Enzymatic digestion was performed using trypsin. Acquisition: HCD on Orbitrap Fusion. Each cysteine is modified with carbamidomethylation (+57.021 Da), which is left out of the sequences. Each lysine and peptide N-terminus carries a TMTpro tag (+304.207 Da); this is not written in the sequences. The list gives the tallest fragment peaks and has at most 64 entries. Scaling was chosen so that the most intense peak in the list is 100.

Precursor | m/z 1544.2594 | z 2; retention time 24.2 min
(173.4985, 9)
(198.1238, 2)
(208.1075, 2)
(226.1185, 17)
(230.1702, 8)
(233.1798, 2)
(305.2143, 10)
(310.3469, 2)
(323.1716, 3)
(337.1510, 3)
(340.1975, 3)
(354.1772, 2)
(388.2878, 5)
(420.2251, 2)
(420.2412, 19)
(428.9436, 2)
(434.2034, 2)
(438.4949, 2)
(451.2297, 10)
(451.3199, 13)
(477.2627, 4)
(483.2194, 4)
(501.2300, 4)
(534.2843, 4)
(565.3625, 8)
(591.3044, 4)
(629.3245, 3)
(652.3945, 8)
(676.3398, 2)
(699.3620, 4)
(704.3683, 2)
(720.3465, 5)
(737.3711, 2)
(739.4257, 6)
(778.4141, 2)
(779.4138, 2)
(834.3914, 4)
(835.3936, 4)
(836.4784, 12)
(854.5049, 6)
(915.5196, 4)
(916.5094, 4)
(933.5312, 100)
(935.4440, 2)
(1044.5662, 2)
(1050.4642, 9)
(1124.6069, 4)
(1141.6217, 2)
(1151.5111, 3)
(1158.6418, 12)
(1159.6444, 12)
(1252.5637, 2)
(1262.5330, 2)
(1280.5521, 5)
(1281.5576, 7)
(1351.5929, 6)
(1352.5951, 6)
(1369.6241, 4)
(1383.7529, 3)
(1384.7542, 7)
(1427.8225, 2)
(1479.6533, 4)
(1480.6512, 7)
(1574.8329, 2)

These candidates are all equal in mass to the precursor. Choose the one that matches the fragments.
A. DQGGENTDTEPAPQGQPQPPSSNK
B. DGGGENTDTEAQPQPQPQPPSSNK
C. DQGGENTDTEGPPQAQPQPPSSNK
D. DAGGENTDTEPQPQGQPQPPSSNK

The answer is B. Matched b and y ions stand at 9 for A, 20 for B, 9 for C and 8 for D.

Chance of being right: 0.99
Peak annotations: y1 = 451.3199, y2 = 565.3625, y3 = 652.3945, y4 = 739.4257, y5 = 836.4784, y6 = 933.5312, y8 = 1158.6418, y10 = 1383.7529, b1 = 420.2412, b2 = 477.2627, b3 = 534.2843, b4 = 591.3044, b5 = 720.3465, b6 = 834.3914, b7 = 935.4440, b8 = 1050.4642, b9 = 1151.5111, b10 = 1280.5521, b11 = 1351.5929, b12 = 1479.6533, y6-H2O = 915.5196, y6-NH3 = 916.5094, y7-NH3 = 1044.5662, y8-NH3 = 1141.6217, b10-H2O = 1262.5330, a10 = 1252.5637, int QP-CO = 198.1238, int QP = 226.1185, int PQP = 323.1716, int QPQ = 354.1772, int PQPP = 420.2251, int QPQP = 451.2297, int PPSSN = 483.2194, int PQPQPQ = 676.3398, cleaved tag = 305.2143, b6 isotope = 835.3936, y8 isotope = 1159.6444, b10 isotope = 1281.5576, b11 isotope = 1352.5951, b12 isotope = 1480.6512